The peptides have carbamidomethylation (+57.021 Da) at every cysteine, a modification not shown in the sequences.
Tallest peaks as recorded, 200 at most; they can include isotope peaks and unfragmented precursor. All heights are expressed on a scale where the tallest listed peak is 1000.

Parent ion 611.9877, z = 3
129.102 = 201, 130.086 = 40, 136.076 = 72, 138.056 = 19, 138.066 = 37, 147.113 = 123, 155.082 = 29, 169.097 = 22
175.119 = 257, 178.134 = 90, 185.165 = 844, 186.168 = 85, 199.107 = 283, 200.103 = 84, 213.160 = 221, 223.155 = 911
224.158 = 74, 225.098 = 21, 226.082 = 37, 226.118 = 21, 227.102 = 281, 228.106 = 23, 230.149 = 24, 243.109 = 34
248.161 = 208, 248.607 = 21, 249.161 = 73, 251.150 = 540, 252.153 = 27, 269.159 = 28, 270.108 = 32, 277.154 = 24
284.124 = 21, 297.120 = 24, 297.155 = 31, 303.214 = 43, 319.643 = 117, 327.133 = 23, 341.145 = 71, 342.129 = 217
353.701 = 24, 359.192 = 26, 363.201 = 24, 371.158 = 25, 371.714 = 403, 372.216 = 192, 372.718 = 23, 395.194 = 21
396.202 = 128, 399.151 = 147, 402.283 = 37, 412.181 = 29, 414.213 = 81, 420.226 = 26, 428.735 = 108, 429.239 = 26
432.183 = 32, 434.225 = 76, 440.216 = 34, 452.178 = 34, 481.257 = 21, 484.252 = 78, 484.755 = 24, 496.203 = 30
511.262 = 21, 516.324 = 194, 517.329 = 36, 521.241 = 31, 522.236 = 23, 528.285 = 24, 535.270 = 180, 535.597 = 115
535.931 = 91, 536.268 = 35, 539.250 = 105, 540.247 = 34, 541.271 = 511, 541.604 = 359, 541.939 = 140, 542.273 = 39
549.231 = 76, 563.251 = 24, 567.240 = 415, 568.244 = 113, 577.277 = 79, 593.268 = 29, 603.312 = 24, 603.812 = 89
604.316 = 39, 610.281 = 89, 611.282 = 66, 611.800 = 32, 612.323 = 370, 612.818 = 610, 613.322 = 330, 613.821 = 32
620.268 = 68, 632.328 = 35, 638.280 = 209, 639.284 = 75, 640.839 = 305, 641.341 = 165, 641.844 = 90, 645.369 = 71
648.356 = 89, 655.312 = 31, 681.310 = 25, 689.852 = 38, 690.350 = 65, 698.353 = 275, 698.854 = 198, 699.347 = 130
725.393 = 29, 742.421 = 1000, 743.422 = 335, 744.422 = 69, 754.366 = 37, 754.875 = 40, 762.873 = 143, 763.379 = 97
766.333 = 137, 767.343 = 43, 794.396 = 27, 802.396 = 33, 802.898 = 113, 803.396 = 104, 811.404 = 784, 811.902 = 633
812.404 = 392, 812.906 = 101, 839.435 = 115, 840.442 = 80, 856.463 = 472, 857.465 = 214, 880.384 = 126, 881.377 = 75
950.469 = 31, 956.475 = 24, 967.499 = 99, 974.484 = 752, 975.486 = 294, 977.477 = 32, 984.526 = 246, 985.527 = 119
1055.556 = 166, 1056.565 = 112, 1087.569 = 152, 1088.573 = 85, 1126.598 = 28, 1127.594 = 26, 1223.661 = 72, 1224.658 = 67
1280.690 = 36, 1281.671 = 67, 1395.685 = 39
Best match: VIPEDGPAAQNPENVKR, confident, 99%
Monoisotopic mass: 1832.9381 Da
Precursor error: +1.7 ppm
Explained intensity: 59%
Bonds covered: 15 of 16
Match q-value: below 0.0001
From protein: 2-oxoglutarate dehydrogenase complex component E1 (OGDH, Q02218)
Residues: 884-900
Organism: Homo sapiens
Observed mass: 1832.941 Da
Residues whose order the peaks leave open: V1-I2
Ion assignments:
175.119,y1+
303.214,y2+
402.283,y3+
516.324,y4+
645.369,y5+
742.421,y6+
371.714,y6++
856.463,y7+
428.735,y7++
984.526,y8+
1055.556,y9+
528.285,y9++
1126.598,y10+
1223.661,y11+
640.839,y12++
1395.685,y13+
698.353,y13++
762.873,y14++
811.404,y15++
541.271,y15+++
213.160,b2+
725.393,y6-NH3+
363.201,y6-NH3++
839.435,y7-NH3+
420.226,y7-NH3++
967.499,y8-NH3+
484.252,y8-NH3++
603.812,y11-NH3++
632.328,y12-NH3++
754.366,y14-NH3++
802.396,y15-H2O++
690.350,b7-H2O+
185.165,a2+
155.082,internal-GP
169.097,internal-PA
199.107,internal-PE-CO
200.103,internal-AQ
226.118,internal-GPA
227.102,internal-PE
243.109,internal-QN
270.108,internal-DGP
297.155,internal-GPAA
341.145,internal-NPE
342.129,internal-PED
399.151,internal-PEDG
440.216,internal-PENV
496.203,internal-PEDGP
567.240,internal-PEDGPA
186.168,a2+ isotope
228.106,internal-PE isotope
372.216,y6++ isotope
372.718,y6++ 2nd isotope
429.239,y7++ isotope
484.755,y8-NH3++ isotope
517.329,y4+ isotope
541.604,y15+++ isotope
541.939,y15+++ 2nd isotope
542.273,y15+++ 3rd isotope
568.244,internal-PEDGPA isotope
604.316,y11-NH3++ isotope
641.341,y12++ isotope
641.844,y12++ 2nd isotope
698.854,y13++ isotope
743.422,y6+ isotope
744.422,y6+ 2nd isotope
763.379,y14++ isotope
811.902,y15++ isotope
812.404,y15++ 2nd isotope
812.906,y15++ 3rd isotope
840.442,y7-NH3+ isotope
857.465,y7+ isotope
985.527,y8+ isotope
1056.565,y9+ isotope
1127.594,y10+ isotope
1224.658,y11+ isotope

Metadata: Species in the dataset: Homo sapiens and Mus musculus. Sample details: strain: hiPSC-derived induced neurons; material: induced neurons; time: 3 weeks; extract: postsynaptic density fraction. Proteolytic enzyme: trypsin. Acquisition details: instrument Q Exactive, fragmentation HCD.